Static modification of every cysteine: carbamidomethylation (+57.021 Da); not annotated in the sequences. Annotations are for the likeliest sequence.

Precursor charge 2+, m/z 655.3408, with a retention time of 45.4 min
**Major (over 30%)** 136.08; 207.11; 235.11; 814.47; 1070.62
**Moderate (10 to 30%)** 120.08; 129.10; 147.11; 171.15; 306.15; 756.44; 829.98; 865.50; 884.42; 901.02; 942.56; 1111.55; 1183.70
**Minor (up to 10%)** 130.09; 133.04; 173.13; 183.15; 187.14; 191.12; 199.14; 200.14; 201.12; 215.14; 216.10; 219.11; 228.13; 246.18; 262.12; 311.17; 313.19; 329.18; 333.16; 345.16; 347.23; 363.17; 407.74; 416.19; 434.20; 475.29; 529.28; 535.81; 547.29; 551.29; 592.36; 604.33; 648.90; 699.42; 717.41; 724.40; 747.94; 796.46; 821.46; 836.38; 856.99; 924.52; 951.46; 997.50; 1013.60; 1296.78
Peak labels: y1 = 147.11, y7 = 884.42, y8 = 997.50, y9 = 1111.55, b2 = 199.14, b3 = 313.19, y1-H2O = 129.10, y1-NH3 = 130.09, y7-NH3^2+ = 434.20, a2 = 171.15, imm(F) = 120.08, imm(C(cam)) = 133.04
Candidate: VVNLCSFETLK [65%]

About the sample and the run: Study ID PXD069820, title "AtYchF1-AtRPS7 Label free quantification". Taxonomy: Arabidopsis thaliana. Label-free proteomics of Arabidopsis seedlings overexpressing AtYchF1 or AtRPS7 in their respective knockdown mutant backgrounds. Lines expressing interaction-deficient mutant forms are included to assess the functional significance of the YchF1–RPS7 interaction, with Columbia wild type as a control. Sample details: material: whole seedlings; time: 11 days old. The proteins were cleaved with trypsin. Measured on Orbitrap Fusion Lumos (HCD).